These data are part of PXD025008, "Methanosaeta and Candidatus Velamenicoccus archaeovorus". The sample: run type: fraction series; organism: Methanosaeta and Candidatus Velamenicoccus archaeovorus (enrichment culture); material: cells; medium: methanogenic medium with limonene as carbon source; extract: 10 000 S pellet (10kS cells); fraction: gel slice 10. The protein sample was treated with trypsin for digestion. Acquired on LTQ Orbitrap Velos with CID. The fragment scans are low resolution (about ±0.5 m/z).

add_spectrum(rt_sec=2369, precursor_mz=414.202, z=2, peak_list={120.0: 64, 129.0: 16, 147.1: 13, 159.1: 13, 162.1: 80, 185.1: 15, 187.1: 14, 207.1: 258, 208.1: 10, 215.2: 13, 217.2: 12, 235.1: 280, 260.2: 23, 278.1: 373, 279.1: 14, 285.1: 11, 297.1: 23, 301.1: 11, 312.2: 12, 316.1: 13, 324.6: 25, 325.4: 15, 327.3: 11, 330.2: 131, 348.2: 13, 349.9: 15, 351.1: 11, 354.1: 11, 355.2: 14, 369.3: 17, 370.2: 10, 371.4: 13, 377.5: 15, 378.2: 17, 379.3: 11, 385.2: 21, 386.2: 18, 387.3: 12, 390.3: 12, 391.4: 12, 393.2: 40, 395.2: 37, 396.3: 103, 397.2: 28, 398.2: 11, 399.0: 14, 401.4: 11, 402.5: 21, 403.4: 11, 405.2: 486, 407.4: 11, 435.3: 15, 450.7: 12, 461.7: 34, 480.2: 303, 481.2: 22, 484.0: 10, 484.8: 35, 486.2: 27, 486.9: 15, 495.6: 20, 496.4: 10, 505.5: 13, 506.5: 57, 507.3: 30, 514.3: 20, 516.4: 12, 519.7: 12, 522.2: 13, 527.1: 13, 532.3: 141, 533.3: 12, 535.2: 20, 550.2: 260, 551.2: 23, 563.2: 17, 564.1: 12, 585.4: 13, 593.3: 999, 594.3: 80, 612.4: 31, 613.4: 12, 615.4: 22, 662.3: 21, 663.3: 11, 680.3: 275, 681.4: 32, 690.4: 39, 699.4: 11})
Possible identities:
- FSISDMK [99%]
Theoretical neutral mass: 826.3895 Da; Share of listed intensity explained: 73%; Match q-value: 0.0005; Residues whose order the peaks leave open: M6-K7
Fragment annotation:
207.1  a2
235.1  b2
260.2  y2-H2O
278.1  y2
297.1  y5(2+)
330.2  b3-H2O
393.2  y3
405.2  precursor-H2O(2+)
480.2  y4
481.2  y4 iso1
532.3  b5-H2O
533.3  b5-H2O iso1
550.2  b5
551.2  b5 iso1
593.3  y5
594.3  y5 iso1
662.3  y6-H2O
680.3  y6